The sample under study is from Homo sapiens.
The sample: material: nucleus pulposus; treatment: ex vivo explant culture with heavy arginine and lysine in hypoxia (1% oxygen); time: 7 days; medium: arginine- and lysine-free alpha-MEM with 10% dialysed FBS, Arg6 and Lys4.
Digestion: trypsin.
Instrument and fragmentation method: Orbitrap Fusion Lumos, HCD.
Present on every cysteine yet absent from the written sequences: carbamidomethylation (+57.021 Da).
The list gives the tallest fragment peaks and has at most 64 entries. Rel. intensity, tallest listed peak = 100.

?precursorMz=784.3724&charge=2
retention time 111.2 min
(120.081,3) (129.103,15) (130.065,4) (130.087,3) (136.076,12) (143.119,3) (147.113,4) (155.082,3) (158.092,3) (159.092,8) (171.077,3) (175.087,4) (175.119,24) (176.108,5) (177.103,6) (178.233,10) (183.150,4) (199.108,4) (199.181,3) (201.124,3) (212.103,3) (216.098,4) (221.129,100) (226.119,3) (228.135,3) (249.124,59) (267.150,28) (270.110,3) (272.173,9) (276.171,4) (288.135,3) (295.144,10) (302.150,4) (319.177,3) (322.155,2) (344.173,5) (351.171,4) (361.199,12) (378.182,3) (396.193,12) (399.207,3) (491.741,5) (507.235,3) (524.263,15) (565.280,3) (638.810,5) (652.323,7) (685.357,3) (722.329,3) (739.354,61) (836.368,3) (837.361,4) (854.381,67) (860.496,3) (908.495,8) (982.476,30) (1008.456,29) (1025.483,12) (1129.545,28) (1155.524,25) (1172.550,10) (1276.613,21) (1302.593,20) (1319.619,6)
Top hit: TFFFK[Carbamyl]DSQYWR [0.85] / another sequence or form [0.15]
Modifications: carbamylation on K5; Chemical formula: C76H98N18O19; Monoisotopic mass: 1566.7256 Da; Precursor error: +3.0 ppm; Share of listed intensity explained: 72%; Bond coverage: 9 of 10; From protein: Proteoglycan 4 (PRG4, Q92954); Protein positions: 1208-1218; Organism: Homo sapiens; Neutral mass: 1566.730 Da; Stretches of unproven order: T1-F2
Peak labels: immonium F at 120.081, immonium Y at 136.076, y1-NH3 at 158.092, immonium W at 159.092, y1 at 175.119, int. SQ at 216.098, a2 at 221.129, b2 at 249.124, int. FF-CO at 267.150, int. FF at 295.144, int. FK[Carbamyl] at 319.177, y2-NH3 at 344.173, y2 at 361.199, b3-H2O at 378.182, b3 at 396.193, y3-NH3 at 507.235, y3 at 524.263, y4 at 652.323, y5-NH3 at 722.329, y5 at 739.354, y6-H2O at 836.368, y6-NH3 at 837.361, y6 at 854.381, y7-NH3 at 1008.456, y7 at 1025.483, y8-NH3 at 1155.524, y8 at 1172.550, y9-NH3 at 1302.593, y9 at 1319.619